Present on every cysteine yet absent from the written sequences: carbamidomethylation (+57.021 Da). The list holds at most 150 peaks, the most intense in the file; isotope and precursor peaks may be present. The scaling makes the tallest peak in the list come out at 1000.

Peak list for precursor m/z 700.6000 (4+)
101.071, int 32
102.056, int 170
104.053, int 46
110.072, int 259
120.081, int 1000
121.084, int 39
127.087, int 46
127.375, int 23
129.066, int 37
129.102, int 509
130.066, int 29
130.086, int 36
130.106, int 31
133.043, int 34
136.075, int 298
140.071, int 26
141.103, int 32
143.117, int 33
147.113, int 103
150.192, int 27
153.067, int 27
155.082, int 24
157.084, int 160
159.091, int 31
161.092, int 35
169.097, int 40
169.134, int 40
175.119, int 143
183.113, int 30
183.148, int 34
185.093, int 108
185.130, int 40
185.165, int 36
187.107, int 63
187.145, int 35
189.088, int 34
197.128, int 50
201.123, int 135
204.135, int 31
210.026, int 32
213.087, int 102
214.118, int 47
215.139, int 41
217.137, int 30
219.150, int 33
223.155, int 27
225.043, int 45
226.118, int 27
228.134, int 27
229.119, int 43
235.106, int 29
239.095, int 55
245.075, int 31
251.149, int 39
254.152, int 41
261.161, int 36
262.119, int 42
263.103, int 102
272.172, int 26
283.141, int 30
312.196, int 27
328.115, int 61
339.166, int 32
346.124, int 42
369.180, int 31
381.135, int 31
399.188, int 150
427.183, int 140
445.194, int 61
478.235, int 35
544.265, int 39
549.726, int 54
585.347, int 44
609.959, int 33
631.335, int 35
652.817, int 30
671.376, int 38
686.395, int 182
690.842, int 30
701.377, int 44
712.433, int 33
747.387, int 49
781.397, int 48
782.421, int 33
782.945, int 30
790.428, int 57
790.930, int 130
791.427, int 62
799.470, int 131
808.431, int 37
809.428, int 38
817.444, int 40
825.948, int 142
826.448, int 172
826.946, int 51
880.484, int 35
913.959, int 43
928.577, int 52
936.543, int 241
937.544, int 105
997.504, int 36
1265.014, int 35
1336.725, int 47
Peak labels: 147.113 y1; 585.347 y5; 686.395 y6; 799.470 y7; 936.543 y8; 790.428 y14^2; 825.948 y15^2; 997.504 y18^2; 346.124 b3; 445.194 b4; 544.265 b5; 129.102 y1-H2O; 130.086 y1-NH3; 817.444 y15-NH3^2; 213.087 b2-H2O; 328.115 b3-H2O; 427.183 b4-H2O; 102.056 a1; 110.072 immonium H; 120.081 immonium F; 121.084 immonium F M+1; 130.106 y1-H2O M+1; 826.448 y15^2 M+1; 826.946 y15^2 M+2; 937.544 y8 M+1
What it could be:
1) ETDVVN[+0.9840]FDDIASSENLLHLTANRPK [0.80]
2) ETDVVNFDDIASSEN[+0.9840]LLHLTANRPK [0.05]
The doubt is over which residue is modified.
Source protein: CD2-associated protein (CD2AP, Q9Y5K6); Protein's organism: Homo sapiens

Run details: Sampled organism(s): Homo sapiens. The sample: material: peripheral blood mononuclear cells; treatment: untreated control; extract: cytoplasmic proteins; method: LC-MS/MS, Q Exactive. The proteins were cleaved with trypsin. Fragmentation was done with HCD.